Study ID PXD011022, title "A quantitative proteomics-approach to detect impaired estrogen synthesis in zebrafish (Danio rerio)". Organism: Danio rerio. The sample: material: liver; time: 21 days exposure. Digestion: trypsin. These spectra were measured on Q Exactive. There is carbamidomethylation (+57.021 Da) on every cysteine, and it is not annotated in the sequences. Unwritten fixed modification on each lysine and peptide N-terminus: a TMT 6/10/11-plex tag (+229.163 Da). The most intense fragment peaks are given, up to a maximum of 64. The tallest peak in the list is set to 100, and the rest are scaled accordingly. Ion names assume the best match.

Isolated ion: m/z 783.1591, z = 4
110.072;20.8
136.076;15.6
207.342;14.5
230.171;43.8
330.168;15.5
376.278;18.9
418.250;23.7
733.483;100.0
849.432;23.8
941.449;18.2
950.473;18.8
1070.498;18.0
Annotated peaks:
y1 +K	376.278
y4 +PFI	733.483
b2 +ST	418.250
b6	849.432
b7 +T	950.473
TLD internal	330.168
imm H	110.072
imm Y	136.076
tag ion	230.171
Match: STPNGYTLDEAIQTGVDNPGHPFIK
Probability: 60%
Precursor neutral mass: 3128.607 Da